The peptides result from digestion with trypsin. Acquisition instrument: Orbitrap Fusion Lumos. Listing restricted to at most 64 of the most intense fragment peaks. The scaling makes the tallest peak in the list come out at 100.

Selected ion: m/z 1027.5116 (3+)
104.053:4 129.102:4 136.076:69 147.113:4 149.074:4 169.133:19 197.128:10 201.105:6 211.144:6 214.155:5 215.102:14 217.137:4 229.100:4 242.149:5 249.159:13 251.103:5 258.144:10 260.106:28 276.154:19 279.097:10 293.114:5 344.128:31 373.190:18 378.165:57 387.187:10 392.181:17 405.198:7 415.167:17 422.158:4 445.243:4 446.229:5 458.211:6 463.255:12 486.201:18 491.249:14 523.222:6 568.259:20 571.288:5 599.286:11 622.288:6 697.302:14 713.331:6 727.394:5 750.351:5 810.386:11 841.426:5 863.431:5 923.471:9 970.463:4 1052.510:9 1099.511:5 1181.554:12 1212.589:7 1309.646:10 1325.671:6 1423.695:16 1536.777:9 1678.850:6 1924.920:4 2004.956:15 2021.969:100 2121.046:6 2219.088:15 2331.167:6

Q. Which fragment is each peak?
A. 104.053 immonium M, 129.102 y_1-H2O, 136.076 immonium Y, 147.113 y_1, 169.133 internal PV-CO, 197.128 internal PV, 201.105 internal PM-CO, 211.144 internal LP, 214.155 internal QL-CO, 215.102 b_2, 229.100 internal PM, 242.149 internal QL, 251.103 internal DY-CO, 258.144 y_2-H2O, 260.106 internal MQ, 276.154 y_2, 279.097 internal DY, 293.114 internal EY, 344.128 internal PMD, 373.190 internal IMQ, 378.165 b_3, 387.187 y_3-H2O, 392.181 internal DYI, 405.198 y_3, 422.158 internal EYE, 463.255 a_4, 486.201 internal PMDAA, 491.249 b_4, 523.222 internal DYIM, 568.259 y_4, 599.286 internal PMDAAL, 622.288 b_5, 697.302 y_5, 750.351 b_6, 810.386 y_6, 863.431 b_7, 923.471 y_7, 1052.510 y_8, 1181.554 y_9, 1309.646 y_10, 1423.695 y_11, 1536.777 y_12, 1678.850 y_14, 1924.920 y_16, 2004.956 y_17-NH3, 2021.969 y_17, 2121.046 y_18, 2331.167 y_20

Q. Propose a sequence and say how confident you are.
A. VDYIMQLPVPMDAALNKEELLEYEEK
Confidence: 99%
Other contenders: none

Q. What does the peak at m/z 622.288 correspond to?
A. You are looking at b_5 at m/z 622.288, which corresponds to the first 5 residues (VDYIM), charge 1+.

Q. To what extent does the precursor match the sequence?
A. The calculated m/z is 1027.5117, so the error is -0.1 ppm.

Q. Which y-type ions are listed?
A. y1, y2, y3, y4, y5, y6, y7, y8, y9, y10, y11, y12, y14, y16, y17, y18 and y20.